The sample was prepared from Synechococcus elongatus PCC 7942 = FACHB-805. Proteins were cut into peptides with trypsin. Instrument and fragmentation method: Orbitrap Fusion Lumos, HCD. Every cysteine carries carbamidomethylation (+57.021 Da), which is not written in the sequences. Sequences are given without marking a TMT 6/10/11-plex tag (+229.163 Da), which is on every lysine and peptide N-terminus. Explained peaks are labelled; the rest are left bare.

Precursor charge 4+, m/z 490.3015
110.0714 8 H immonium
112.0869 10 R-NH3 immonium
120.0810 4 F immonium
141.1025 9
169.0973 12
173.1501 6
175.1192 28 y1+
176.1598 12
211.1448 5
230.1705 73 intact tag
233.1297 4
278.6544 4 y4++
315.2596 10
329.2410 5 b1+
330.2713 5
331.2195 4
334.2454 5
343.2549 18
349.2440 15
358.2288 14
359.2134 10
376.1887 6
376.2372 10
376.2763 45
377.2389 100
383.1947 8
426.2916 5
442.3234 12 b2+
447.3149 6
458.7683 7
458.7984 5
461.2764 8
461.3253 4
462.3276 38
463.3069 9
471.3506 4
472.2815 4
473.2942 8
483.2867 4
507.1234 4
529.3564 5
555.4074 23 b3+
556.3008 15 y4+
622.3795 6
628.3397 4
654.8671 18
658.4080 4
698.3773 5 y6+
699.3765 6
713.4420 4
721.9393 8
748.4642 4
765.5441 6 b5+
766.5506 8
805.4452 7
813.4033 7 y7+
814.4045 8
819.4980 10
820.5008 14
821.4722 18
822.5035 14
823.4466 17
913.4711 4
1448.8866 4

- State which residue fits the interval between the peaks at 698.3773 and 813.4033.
  It works out to 115.0260, which fits aspartate (D) (residue mass 115.0269).

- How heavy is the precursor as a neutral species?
  It is 1957.177 Da, since (m/z − 1.00728) × 4 gives that value.

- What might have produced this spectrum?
  #1 VLLPLLPAVDAAPFHR, 0.99

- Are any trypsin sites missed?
  No.

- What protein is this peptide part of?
  DNA-binding domain-containing protein (Synpcc7942_0966, Q31PM3), residues 49 to 64; it is shared, with other genes numbering 1.